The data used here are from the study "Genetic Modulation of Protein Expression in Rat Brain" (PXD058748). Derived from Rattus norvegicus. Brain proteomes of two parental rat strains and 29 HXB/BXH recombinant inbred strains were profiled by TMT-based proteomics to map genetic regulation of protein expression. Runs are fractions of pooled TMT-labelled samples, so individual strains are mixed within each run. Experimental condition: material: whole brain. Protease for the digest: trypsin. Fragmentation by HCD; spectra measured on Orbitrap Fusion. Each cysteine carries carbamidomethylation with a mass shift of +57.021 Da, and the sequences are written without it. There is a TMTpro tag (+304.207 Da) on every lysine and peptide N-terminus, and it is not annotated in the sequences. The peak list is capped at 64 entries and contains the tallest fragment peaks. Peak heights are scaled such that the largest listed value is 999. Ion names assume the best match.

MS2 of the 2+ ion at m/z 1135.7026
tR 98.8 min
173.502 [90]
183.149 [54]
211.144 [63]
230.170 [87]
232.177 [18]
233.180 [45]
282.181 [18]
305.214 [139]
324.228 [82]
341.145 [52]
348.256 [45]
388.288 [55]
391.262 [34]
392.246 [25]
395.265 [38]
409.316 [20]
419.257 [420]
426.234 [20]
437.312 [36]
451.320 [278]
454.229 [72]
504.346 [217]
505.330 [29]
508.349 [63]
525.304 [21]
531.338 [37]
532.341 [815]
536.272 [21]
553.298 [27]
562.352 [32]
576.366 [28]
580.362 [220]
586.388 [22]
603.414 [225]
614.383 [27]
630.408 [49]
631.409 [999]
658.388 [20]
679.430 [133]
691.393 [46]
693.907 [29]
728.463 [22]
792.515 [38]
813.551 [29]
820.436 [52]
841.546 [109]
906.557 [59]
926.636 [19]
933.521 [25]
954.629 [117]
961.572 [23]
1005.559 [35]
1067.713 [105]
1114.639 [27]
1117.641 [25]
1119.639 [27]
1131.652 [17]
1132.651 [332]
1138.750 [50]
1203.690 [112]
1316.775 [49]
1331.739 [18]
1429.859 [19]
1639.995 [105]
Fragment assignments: 451.320 y(1); 580.362 y(2); 679.430 y(3); 792.515 y(4); 906.557 y(5); 1132.651 y(7); 1203.690 y(8); 1316.775 y(9); 1429.859 y(10); 1639.995 y(12); 419.257 b(1); 532.341 b(2); 631.409 b(3); 728.463 b(4); 841.546 b(5); 954.629 b(6); 1067.713 b(7); 1138.750 b(8); 562.352 y(2)-H2O; 1114.639 y(7)-H2O; 614.383 b(3)-NH3; 391.262 a(1); 504.346 a(2); 603.414 a(3); 813.551 a(5); 926.636 a(6); 183.149 int PL-CO; 211.144 int PL; 282.181 int LAP; 324.228 int PLL; 341.145 int PEN; 395.265 int LLAP; 437.312 int PLLL; 454.229 int PENL; 508.349 int PLLLA; 553.298 int PENLV; 305.214 cleaved tag
Possible sequences:
  NLVPLLLAPENLVEK, probability 99%
Modified residues: only the fixed ones; Theoretical neutral mass: 2269.3906 Da; Precursor mass error: -0.0 ppm; Matched intensity: 85%; Backbone bonds with an ion: 13 of 14; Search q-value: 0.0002; Observed mass: 2269.391 Da